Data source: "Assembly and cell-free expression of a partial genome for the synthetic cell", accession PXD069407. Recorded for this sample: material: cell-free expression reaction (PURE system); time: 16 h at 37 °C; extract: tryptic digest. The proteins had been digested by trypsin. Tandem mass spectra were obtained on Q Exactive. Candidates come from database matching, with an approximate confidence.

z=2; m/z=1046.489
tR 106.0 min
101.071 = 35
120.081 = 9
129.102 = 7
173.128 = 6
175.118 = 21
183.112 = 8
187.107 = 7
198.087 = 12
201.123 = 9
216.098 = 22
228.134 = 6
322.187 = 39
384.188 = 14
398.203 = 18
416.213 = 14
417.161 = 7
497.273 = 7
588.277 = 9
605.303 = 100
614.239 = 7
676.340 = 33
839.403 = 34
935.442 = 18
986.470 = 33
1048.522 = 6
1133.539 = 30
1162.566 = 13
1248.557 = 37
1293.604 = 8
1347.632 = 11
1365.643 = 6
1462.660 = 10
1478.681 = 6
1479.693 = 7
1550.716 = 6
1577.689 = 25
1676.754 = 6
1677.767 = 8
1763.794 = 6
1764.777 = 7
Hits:
* ISQSVDDVDFFYAPADFR: 99%
Modified residues: none; Calculated monoisotopic mass: 2090.9585 Da; Bonds covered: 14 of 17; Protein: CDP-diacylglycerol--serine O-phosphatidyltransferase PssA (pssA, P23830); Position in protein: 20-37; Residues whose order the peaks leave open: I1-S2, P14-D16
Peak labels:
  605.30 y5+
  322.19 y2+
  1248.56 y10+
  101.07 imm. Q
  839.40 y7+
  676.34 y6+
  986.47 y8+
  1133.54 y9+
  1577.69 y13+
  216.10 int SQ
  175.12 y1+
  398.20 b4-H2O+
  416.21 b4+
  198.09 int SQ-H2O
  1347.63 y11+
  1462.66 y12+
  201.12 b2+
  120.08 imm. F
  588.28 y5-NH3+
  1677.77 y14+ 13C
  183.11 b2-H2O+
  497.27 b5-H2O+
  187.11 int SV
  417.16 int SVDD
  1763.79 y15+
  173.13 a2+
  1676.75 y14+